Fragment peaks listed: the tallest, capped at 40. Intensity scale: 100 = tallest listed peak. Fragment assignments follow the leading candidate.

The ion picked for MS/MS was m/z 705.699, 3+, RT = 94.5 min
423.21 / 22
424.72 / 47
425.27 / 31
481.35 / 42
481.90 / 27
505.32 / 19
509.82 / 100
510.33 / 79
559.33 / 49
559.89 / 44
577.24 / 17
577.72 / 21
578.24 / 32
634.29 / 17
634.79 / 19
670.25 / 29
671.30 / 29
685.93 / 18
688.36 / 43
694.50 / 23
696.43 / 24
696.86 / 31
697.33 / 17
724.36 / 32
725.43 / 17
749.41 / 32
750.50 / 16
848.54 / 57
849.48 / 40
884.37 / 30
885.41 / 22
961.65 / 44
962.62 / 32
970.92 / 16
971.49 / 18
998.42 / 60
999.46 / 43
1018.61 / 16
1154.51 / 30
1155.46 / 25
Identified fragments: 577.24 (y5+); 724.36 (y6+); 884.37 (y7+); 998.42 (y8+); 1154.51 (y10+); 578.24 (y10++); 634.29 (y11++); 505.32 (b2+); 749.41 (b4+); 848.54 (b5+); 961.65 (b6+); 1018.61 (b7+); 559.33 (b8++); 696.86 (b10++); 970.92 (b15++); 725.43 (y6+ M+1); 750.50 (b4+ M+1); 849.48 (b5+ M+1); 962.62 (b6+ M+1); 999.46 (y8+ M+1); 1155.46 (y10+ M+1)
ID: [TMTpro]-SIPFVIGVNC[Carbamidomethyl]FDDATR
Posterior probability: 99%
Modified residues: a TMTpro tag on the N-terminus and carbamidomethylation on C10 | Calculated mass: 2114.0791 Da | Species: Streptomyces formicae | Order not fixed by the main ion series: S1-I2, P3-F4, D12-T15

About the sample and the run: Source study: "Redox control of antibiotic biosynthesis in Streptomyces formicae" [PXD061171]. The sample was prepared from Streptomyces formicae. Sample details: material: whole-cell biomass; medium: SFM agar; time: 5 days growth. Digestion enzyme: trypsin. Measured on Orbitrap Eclipse (CID). Expect fragment mass errors of up to 0.5 m/z.